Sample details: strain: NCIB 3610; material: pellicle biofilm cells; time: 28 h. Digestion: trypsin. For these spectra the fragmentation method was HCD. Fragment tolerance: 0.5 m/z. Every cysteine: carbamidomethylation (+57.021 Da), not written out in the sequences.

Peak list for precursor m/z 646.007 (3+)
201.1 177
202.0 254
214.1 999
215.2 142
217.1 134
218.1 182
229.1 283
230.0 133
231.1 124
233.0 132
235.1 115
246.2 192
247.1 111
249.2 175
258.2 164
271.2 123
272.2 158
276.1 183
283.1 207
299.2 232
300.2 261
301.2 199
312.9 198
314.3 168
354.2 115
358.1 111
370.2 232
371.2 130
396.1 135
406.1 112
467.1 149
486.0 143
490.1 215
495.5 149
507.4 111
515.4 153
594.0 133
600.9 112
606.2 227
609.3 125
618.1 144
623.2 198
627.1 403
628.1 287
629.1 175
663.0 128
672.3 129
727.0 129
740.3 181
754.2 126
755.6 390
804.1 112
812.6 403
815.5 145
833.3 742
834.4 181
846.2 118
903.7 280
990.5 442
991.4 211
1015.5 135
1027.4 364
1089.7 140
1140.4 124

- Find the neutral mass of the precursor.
  Taking the proton mass 1.00728 off the m/z and then multiplying by 3 gives 1934.999 Da.

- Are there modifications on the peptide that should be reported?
  No modification to report.

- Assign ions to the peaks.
  406.1 y4, 623.2 y6 +GC, 833.3 y8 +PL, 1027.4 y10 +GH, 663.0 y13++ +IAL, 727.0 y15++ +GA, 755.6 y16++ +G, 812.6 y17++ +N, 214.1 b2 +VN, 600.9 b13++, 606.2 y12++ or y6-NH3, 834.4 y8 isotope

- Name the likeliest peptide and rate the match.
  VNVNGGAIALGHPLGCTGTK - confident, 99%